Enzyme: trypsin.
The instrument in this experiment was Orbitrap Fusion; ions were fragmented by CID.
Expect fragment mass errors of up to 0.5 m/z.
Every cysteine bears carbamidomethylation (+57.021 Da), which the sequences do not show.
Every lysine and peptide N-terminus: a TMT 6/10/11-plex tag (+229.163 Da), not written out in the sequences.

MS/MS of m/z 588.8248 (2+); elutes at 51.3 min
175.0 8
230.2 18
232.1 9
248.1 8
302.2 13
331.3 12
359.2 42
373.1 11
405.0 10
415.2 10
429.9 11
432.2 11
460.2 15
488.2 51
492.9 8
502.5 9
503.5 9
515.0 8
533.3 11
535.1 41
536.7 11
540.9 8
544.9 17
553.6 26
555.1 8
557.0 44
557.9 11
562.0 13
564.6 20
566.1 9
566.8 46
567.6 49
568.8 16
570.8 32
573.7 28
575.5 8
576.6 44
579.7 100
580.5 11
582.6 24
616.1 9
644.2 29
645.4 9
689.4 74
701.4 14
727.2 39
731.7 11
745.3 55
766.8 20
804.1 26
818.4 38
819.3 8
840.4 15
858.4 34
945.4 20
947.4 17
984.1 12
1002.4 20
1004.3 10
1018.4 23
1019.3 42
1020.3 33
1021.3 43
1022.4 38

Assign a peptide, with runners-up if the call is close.
* EEGVTISGR [confident, 99%]

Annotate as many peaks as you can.
579.7 -> precursor-H2O 2+, 689.4 -> y7, 745.3 -> b5, 488.2 -> b2, 359.2 -> b1, 818.4 -> y8, 858.4 -> b6, 644.2 -> b4, 945.4 -> b7, 1002.4 -> b8, 460.2 -> a2, 840.4 -> b6-H2O, 432.2 -> y4, 533.3 -> y5, 415.2 -> y4-NH3, 232.1 -> y2, 645.4 -> b4 M+1, 175.0 -> y1, 819.3 -> y8 M+1

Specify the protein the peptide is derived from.
Poly-U-binding factor 60kDa (PAPYR_2449, A0ABQ8UUH5), residues 438 to 446.

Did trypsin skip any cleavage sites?
None.

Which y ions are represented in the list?
y1, y2, y4, y5, y7 and y8.